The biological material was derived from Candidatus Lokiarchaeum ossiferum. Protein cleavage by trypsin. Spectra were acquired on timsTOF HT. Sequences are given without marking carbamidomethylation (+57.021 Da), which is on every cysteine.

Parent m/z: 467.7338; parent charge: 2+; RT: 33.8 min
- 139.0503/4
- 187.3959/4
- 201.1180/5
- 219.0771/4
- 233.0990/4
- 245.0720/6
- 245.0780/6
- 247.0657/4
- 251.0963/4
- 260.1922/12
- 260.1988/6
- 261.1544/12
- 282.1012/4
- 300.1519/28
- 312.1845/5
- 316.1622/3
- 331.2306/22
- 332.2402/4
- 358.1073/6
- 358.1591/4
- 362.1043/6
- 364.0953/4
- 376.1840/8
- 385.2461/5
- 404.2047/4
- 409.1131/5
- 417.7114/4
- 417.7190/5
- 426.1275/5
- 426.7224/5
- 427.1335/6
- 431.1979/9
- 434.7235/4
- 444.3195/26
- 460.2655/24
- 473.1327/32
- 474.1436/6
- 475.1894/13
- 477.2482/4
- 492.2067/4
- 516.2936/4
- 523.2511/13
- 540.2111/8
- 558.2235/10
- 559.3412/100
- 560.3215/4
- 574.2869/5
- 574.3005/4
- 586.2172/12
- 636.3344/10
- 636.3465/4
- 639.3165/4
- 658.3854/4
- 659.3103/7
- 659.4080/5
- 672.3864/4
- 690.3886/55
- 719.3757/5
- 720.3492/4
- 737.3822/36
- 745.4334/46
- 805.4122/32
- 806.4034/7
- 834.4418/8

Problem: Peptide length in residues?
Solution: The peptide has 8 residues.

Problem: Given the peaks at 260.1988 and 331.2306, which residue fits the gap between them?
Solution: Gap: 71.0318 | Match: alanine (A) | Residue mass: 71.0371

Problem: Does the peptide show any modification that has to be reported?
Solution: No.

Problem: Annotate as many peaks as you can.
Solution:
260.1988 y2 +IK
331.2306 y3 +A
444.3195 y4 +L
559.3412 y5 +D
690.3886 y6 +M
805.4122 y7 +D
245.0780 b2 +ED
672.3864 y6-H2O
358.1073 b3-H2O
473.1327 b4-H2O
586.2172 b5-H2O
362.1043 int. DMD
431.1979 int. MDLA
475.1894 int. DMDL

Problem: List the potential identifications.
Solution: EDMDLAIK (99%)